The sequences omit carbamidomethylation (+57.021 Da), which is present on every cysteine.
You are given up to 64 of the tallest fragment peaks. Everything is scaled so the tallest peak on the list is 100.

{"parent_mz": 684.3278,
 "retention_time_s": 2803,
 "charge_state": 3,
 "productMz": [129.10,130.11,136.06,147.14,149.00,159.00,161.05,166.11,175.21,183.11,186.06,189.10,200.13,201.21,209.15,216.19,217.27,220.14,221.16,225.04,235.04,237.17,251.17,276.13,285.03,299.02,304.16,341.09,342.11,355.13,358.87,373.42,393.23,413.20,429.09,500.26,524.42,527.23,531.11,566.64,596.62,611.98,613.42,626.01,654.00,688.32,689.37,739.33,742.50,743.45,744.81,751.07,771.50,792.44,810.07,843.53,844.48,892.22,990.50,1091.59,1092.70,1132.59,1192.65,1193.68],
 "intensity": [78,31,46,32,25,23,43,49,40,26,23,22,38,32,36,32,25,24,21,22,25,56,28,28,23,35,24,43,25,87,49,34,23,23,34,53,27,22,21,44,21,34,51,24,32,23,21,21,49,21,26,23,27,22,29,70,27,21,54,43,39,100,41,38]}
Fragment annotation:
175.21 → y1 +R
276.13 → y2 +T
413.20 → y3 +H
500.26 → y4 +S
613.42 → y5 +L
742.50 → y6 +E
843.53 → y7 +T
990.50 → y8 +F
1091.59 → y9 +T
1192.65 → y10 +T
189.10 → b2 +TS
527.23 → b5-H2O
743.45 → y6 isotope
844.48 → y7 isotope
1193.68 → y10 isotope
Peptide matches:
1. TSQVEENATTFTELSHTR (secure)
PTMs: none | Theoretical neutral mass: 2049.9603 Da | Share of listed intensity explained: 26% | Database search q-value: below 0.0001 | Source protein: alcohol dehydrogenase (MSMEI_4296, I7G535) | Position in protein: 2-19

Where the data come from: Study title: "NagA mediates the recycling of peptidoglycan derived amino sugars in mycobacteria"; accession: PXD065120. Sample origin: Mycolicibacterium smegmatis. Sample details: material: whole cells; medium: Middlebrook 7H9; time: mid-exponential phase (OD600 0.8); genotype: wild type. Protease: trypsin. The instrument used was Orbitrap Fusion. Fragment masses are of low resolution, good to about 0.5 m/z.